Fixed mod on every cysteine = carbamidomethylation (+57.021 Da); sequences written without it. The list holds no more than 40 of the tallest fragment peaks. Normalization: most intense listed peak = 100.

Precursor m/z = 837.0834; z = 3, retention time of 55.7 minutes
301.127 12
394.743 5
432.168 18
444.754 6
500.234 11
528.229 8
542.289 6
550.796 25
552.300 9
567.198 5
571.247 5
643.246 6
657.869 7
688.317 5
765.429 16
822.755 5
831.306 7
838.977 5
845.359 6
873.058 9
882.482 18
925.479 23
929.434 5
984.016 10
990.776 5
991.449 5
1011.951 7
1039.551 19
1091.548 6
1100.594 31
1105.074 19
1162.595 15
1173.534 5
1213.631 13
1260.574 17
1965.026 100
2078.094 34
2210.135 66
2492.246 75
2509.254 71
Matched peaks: {"301.13": "b2", "432.17": "b3", "444.75": "y7²⁺", "528.23": "b4-NH3", "542.29": "y9-NH3²⁺", "550.80": "y9²⁺", "643.25": "b5-NH3", "657.87": "y11²⁺", "925.48": "y16²⁺", "1039.55": "y18²⁺", "1100.59": "y9", "1105.07": "y19²⁺", "1965.03": "y17", "2078.09": "y18", "2509.25": "parent"}
Proposed peptide: WNMIDSSFITTLPDTWAINKR
Reliability: 90%
Other candidates: none
Modified residues: none
Formula: C114H173N29O33S
Calculated mass: 2508.2471 Da
Error: -7.5 ppm
Intensity explained: 54%
Backbone bonds with an ion: 7 of 20
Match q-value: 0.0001
Order not fixed by the main ion series: W1-N2, S6-T10, T11-L12, P13-D14, T15-R21

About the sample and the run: The sample is from Flavobacterium johnsoniae. The proteins were cleaved with trypsin. The experiment used timsTOF Pro as its mass spectrometer.